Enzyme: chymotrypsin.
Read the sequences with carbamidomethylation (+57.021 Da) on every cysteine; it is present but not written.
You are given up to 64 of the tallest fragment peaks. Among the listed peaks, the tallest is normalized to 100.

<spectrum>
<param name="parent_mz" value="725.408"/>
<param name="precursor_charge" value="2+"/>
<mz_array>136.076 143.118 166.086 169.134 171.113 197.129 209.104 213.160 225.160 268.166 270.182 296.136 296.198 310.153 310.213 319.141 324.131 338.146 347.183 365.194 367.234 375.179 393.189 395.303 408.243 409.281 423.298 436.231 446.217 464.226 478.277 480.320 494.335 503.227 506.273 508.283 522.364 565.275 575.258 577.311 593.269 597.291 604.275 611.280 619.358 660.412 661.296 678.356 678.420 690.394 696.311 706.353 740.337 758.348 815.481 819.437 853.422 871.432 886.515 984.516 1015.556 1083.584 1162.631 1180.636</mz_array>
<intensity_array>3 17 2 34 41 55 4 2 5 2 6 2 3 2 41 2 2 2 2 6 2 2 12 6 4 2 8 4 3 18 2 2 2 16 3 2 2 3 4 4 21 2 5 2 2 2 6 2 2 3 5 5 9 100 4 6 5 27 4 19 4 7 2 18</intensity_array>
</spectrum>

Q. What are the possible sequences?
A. AVVPVILPGTHAEF
Posterior probability: 0.99

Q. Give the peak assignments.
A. 143.118 a2, 166.086 y1, 169.134 int(VP-CO), 171.113 b2, 197.129 int(VP), 209.104 int(HA), 213.160 int(VI), 268.166 int(LPG), 270.182 b3, 296.136 int(GTH), 296.198 int(VVP), 310.153 int(THA), 310.213 int(PVI), 338.146 int(HAE), 367.234 b4, 393.189 int(PGTH), 409.281 int(VPVI), 423.298 int(PVIL), 464.226 int(PGTHA), 503.227 y4, 593.269 int(PGTHAE), 604.275 y5, 661.296 y6, 740.337 y7-H2O, 758.348 y7, 853.422 y8-H2O, 871.432 y8, 984.516 y9, 1083.584 y10, 1162.631 y11-H2O, 1180.636 y11

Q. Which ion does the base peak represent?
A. Ion: y7. m/z: 758.348. Corresponds to the last 7 residues (PGTHAEF), charge 1+.

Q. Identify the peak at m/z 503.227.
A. The annotation at m/z 503.227 is y4, which stands for the last 4 residues (HAEF), charge 1+.

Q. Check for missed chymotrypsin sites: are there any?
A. It has none.

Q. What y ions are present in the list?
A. y1, y4, y5, y6, y7, y8, y9, y10 and y11.